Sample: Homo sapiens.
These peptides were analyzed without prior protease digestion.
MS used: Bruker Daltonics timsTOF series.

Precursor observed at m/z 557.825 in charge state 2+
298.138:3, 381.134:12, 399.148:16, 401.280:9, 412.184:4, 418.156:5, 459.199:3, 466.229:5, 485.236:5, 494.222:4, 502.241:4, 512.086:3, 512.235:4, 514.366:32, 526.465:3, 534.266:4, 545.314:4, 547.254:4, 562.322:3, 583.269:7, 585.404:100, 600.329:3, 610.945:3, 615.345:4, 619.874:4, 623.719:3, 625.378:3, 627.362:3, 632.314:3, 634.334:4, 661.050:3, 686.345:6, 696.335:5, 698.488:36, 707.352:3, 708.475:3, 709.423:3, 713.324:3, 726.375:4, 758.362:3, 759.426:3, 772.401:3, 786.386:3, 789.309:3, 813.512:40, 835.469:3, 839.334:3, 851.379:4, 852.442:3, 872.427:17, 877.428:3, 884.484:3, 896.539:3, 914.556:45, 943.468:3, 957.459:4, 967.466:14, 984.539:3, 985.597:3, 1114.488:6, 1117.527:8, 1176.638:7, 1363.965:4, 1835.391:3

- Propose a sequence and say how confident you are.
  EATDIALLLR
Assignment confidence: almost certain

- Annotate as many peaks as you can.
  399.148 b4-H2O, 401.280 y3, 512.235 b5-H2O, 514.366 y4, 583.269 b6-H2O, 585.404 y5, 698.488 y6, 813.512 y7, 896.539 y8-H2O, 914.556 y8, 985.597 y9

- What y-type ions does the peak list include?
  y3, y4, y5, y6, y7, y8 and y9.

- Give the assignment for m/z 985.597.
  m/z 985.597 is identified as y9, representing the last 9 residues (ATDIALLLR), charge 1+.